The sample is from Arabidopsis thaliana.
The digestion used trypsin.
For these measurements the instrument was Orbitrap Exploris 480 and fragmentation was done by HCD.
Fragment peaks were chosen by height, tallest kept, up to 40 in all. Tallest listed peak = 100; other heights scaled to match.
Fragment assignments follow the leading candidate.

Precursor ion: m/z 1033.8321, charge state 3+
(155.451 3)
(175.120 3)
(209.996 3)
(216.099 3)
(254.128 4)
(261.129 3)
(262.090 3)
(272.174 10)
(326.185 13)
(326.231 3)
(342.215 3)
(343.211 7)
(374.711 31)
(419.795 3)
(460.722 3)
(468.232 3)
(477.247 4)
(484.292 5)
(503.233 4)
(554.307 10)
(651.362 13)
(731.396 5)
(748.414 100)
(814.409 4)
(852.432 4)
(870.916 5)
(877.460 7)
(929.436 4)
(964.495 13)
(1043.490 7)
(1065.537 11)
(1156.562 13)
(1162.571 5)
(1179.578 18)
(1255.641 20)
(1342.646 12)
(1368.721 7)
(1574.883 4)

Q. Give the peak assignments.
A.
175.120,y1+
272.174,y2+
343.211,y3+
554.307,y5+
651.362,y6+
326.185,y6++
748.414,y7+
374.711,y7++
877.460,y8+
964.495,y9+
1065.537,y10+
1179.578,y11+
1342.646,y12+
342.215,b3+
484.292,b5+
814.409,b8+
929.436,b9+
1043.490,b10+
1156.562,b11+
1255.641,b12+
1368.721,b13+
731.396,y7-NH3+
1162.571,y11-NH3+
870.916,b16-NH3++
216.099,internal SQ
261.129,internal LM[Oxidation]
477.247,internal PPPNA
503.233,internal LM[Oxidation]NQ

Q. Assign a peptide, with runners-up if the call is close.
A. KNVAASQDDNIVLM[Oxidation]NQYNTSEPPPNAPR
Assignment confidence: 0.99

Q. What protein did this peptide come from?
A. Two-component response regulator-like APRR5 (APRR5, Q6LA42), residues 346 to 373 (shared; other genes: 3).

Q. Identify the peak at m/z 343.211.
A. Ion y3+ is the peak at m/z 343.211: the last 3 residues (APR), charge 1+.

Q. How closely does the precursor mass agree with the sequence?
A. A theoretical m/z of 1033.8315 puts the error at +0.6 ppm.